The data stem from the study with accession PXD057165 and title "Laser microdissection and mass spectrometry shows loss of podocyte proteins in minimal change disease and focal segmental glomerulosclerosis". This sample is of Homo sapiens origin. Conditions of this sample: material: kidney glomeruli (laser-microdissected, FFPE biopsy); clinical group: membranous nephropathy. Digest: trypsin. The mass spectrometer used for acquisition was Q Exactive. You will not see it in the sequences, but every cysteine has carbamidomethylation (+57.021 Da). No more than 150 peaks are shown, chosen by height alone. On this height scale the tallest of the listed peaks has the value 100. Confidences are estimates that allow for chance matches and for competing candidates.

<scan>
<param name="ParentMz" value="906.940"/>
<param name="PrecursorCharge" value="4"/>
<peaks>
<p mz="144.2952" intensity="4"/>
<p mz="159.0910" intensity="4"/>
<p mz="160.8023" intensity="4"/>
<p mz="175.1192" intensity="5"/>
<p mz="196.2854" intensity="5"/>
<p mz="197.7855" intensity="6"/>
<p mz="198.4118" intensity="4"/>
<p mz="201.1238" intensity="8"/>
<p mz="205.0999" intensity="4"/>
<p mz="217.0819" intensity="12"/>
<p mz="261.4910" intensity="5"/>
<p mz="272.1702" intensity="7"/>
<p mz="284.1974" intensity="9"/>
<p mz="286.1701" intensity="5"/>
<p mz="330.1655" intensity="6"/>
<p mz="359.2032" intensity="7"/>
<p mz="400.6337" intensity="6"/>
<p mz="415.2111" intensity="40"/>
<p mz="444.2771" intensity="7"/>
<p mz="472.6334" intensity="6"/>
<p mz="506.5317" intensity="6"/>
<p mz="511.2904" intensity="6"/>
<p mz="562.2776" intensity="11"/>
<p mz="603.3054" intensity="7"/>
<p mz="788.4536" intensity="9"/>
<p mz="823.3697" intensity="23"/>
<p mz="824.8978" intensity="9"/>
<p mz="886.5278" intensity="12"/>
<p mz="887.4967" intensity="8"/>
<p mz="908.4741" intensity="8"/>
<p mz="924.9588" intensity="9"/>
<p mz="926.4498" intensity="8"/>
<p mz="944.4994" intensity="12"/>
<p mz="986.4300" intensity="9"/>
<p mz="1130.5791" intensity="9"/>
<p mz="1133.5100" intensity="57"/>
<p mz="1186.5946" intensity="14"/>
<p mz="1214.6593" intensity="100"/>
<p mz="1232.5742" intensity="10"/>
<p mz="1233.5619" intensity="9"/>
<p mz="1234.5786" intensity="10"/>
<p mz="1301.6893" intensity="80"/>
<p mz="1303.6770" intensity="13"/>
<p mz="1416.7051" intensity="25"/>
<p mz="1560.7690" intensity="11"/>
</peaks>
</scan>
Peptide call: TDCPIHVYFVLDTSESVTMQSPTDILLFHMK [90%]
Backbone bonds with an ion: 12 of 30; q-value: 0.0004; Taxon: Homo sapiens; Measured neutral mass: 3623.731 Da; Order not shown by the fragments: T1-D2, C3-V7, L11-S14, E15-T18, M19-Q20, P22-I25, H29-K31
Peak annotations: 1214.6593 = y10, 1301.6893 = y11, 1133.5100 = b9, 415.2111 = y3, 823.3697 = b7, 217.0819 = b2, 562.2776 = y4, 1560.7690 = y13, 1232.5742 = b10, 824.8978 = b14++, 788.4536 = y6, 986.4300 = b8, 201.1238 = int(VT), 330.1655 = int(LDT)